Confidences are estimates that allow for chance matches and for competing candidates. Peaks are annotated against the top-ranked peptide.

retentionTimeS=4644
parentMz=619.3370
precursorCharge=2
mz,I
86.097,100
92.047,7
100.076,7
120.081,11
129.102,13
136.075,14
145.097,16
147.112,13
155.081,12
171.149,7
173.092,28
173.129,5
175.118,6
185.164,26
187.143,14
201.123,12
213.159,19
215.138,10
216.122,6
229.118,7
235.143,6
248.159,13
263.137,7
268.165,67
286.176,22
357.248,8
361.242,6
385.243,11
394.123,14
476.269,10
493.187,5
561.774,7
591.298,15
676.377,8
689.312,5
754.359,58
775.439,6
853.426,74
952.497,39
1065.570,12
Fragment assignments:
86.097	immonium L/I
853.426	y7
268.165	b3-18
754.359	y6
952.497	y8
173.092	b2
185.164	int(LV-28)
286.176	b3
213.159	int(LV)
145.097	a2
591.298	y5
136.075	immonium Y
394.123	int(YDD)
187.143	int(TL-28)
248.159	y2
147.112	y1
129.102	y1-18
155.081	b2-18
201.123	int(DL-28)
1065.570	y9
385.243	b4
215.138	int(TL)
476.269	y4
357.248	a4
263.137	int(VY)
229.118	int(DL)
235.143	int(VY-28)
361.242	y3
493.187	int(VYDD)
Candidates:
1) ATLVVYDDLTK: 99%
Modifications: none
Elemental formula: C56H92N12O19
Explained intensity: 90%
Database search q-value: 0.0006
Measured neutral mass: 1236.659 Da

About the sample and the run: Enzyme: trypsin. Peptides were fragmented with HCD and the spectra were recorded on Q Exactive.